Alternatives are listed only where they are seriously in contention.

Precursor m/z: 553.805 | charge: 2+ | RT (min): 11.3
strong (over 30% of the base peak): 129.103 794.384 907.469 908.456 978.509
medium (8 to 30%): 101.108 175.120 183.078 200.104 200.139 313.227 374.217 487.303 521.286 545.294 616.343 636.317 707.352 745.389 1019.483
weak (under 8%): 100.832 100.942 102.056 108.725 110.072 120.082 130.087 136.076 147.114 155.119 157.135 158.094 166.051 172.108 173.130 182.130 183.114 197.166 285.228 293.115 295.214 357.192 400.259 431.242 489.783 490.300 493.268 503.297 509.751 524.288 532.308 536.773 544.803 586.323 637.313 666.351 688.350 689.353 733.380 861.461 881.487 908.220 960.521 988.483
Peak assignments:
  175.120 y(1)
  374.217 y(3)
  521.286 y(4)
  636.317 y(5)
  707.352 y(6)
  794.384 y(7)
  907.469 y(8)
  978.509 y(9)
  200.139 b(2)
  313.227 b(3)
  400.259 b(4)
  586.323 b(6)
  861.461 b(8)
  158.094 y(1)-NH3
  357.192 y(3)-NH3
  182.130 b(2)-H2O
  183.114 b(2)-NH3
  295.214 b(3)-H2O
  101.108 a(1)
  285.228 a(3)
  544.803 parent-H2O^2
  545.294 parent-NH3^2
  172.108 internal QA-CO
  200.104 internal QA
  120.082 imm F
Possible sequences:
1) KALSADFQAR (99%)
PTMs: none | Chemical formula: C48H79N15O15 | Monoisotopic mass: 1105.5880 Da | Backbone bonds with an ion: 9 of 9 | From protein: Exo-alpha-sialidase (DEACI_2063, A0A8S0Y4R9) | Species: Acididesulfobacillus acetoxydans

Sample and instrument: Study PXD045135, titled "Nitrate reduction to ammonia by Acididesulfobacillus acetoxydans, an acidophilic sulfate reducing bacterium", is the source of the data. The sample comes from Acididesulfobacillus acetoxydans. Experimental condition: strain: DSM 29876; material: cells; medium: anoxic basal medium with glycerol and yeast extract; time: mid-exponential phase; treatment: nitrate as electron acceptor (20 mM nitrate). Proteins were digested with trypsin. Note that the data were acquired on Orbitrap Exploris 480 with HCD fragmentation.